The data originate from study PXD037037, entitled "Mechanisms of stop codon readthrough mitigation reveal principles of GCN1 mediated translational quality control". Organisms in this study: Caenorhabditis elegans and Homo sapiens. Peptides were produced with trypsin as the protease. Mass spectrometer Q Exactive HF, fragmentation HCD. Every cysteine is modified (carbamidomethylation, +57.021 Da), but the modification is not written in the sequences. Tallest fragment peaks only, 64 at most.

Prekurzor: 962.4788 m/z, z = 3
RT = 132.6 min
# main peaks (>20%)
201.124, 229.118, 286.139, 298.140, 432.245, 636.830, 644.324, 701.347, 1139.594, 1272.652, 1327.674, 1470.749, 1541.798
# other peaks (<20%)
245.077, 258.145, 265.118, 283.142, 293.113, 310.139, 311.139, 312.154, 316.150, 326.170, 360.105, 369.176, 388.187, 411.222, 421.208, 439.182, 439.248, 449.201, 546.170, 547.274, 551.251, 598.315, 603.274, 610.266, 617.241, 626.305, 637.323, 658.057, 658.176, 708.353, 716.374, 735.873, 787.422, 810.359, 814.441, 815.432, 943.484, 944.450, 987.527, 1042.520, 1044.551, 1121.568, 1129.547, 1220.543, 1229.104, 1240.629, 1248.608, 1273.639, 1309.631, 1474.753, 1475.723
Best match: DLSLAQNASTNTQAPTPMGSLAHQIYR
Estimated confidence: 0.90
Modified residues: none
Chemical formula: C122H197N37O42S
Error: +0.3 ppm
Share of listed intensity explained: 31%
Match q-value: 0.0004
Source protein: Probable 3-hydroxyisobutyrate dehydrogenase, mitochondrial (B0250.5, Q9XTI0)
Residues: 248-274
Protein's organism: Caenorhabditis elegans
Stretches of unproven order: D1-L2, A5-Q6, N7-Q13, P15-T16, P17-M18, S20-L21, H23-R27
Interpreted peaks:
mz,ion
201.124,a2
229.118,b2
258.145,int. GSL
298.140,b3-H2O
316.150,b3
411.222,b4-H2O
636.830,y11^2+
716.374,y5
735.873,y13^2+
787.422,y6
987.527,y8
1044.551,y9
1129.547,y21^2+
1229.104,y23^2+
1272.652,y11
1470.749,y13
1541.798,y14